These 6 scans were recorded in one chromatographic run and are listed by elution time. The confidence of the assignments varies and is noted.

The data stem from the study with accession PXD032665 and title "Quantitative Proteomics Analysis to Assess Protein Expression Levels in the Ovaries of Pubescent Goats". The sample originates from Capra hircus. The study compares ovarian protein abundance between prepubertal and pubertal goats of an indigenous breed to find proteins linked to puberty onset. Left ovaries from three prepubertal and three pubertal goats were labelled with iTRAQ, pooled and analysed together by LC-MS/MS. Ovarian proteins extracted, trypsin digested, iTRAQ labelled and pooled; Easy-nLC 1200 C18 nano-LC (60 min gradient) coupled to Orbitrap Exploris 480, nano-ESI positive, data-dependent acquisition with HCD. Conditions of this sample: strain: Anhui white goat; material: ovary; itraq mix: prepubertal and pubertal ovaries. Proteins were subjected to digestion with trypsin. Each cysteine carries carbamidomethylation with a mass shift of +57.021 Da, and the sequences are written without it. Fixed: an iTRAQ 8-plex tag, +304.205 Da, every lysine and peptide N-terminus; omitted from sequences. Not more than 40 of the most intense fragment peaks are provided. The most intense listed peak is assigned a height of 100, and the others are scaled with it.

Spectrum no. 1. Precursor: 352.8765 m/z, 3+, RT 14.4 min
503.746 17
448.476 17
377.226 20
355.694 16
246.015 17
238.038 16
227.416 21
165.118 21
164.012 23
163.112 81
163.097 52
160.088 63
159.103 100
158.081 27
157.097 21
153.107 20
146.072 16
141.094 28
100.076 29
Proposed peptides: unknown

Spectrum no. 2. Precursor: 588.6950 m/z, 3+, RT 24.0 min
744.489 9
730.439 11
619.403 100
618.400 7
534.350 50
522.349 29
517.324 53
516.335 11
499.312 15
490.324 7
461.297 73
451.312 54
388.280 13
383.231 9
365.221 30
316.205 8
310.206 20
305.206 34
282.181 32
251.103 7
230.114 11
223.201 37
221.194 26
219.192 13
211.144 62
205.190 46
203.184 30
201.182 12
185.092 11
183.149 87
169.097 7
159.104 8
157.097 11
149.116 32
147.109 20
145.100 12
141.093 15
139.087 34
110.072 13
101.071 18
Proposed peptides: none found

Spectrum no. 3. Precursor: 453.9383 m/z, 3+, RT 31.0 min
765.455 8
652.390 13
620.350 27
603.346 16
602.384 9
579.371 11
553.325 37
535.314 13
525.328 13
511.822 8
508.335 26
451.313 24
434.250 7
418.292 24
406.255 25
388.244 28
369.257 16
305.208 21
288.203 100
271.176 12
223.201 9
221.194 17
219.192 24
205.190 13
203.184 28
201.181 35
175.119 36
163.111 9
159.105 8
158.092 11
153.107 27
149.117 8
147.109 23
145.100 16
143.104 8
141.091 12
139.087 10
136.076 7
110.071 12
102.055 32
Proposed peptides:
1. TFVEAGK - 0.90
Bonds covered: 6 of 6
Interpreted peaks: 102.055 immonium E, 305.208 intact tag, 406.255 b_1, 451.313 y_1, 508.335 y_2, 525.328 a_2, 535.314 b_2-H2O, 553.325 b_2, 579.371 y_3, 652.390 b_3

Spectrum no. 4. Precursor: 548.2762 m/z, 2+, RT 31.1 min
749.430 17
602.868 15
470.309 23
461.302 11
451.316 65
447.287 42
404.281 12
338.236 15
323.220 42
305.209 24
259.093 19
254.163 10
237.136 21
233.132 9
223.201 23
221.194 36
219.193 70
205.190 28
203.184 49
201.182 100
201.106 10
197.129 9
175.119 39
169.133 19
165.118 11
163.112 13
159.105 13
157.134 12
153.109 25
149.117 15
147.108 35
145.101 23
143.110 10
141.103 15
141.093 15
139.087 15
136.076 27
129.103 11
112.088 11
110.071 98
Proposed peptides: none found

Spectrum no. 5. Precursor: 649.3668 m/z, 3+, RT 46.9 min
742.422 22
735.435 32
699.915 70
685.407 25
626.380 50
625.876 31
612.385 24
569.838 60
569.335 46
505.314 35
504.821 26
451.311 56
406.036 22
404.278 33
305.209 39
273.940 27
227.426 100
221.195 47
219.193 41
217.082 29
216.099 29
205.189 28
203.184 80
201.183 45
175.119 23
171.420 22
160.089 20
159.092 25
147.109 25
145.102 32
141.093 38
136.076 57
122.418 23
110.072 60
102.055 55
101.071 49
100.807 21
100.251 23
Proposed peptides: unassigned

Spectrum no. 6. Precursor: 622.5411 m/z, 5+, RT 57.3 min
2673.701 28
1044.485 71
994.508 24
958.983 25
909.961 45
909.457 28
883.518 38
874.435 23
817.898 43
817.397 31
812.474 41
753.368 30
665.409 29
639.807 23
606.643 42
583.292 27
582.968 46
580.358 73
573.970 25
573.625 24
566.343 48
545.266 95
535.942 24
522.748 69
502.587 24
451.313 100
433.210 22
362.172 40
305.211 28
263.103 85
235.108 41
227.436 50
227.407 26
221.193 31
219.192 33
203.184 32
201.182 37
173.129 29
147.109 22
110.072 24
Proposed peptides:
1. EHEQTDPHVQQIAVAILDSLEK - 0.90
Bonds covered: 10 of 21
Protein: Zyg-11 family member B, cell cycle regulator (ZYG11B, A0A452DM72)
Interpreted peaks: 110.072 immonium H, 305.211 intact tag, 451.313 y_1, 502.587 b_10(3+), 522.748 b_6(2+), 545.266 b_11(3+), 580.358 y_2, 582.968 b_12(3+), 606.643 b_13(3+), 639.807 b_8(2+), 753.368 b_10(2+), 817.397 b_11(2+), 817.898 b_11(2+) iso1, 909.457 b_13(2+), 909.961 b_13(2+) iso1, 958.983 b_14(2+), 994.508 b_15(2+), 1044.485 b_6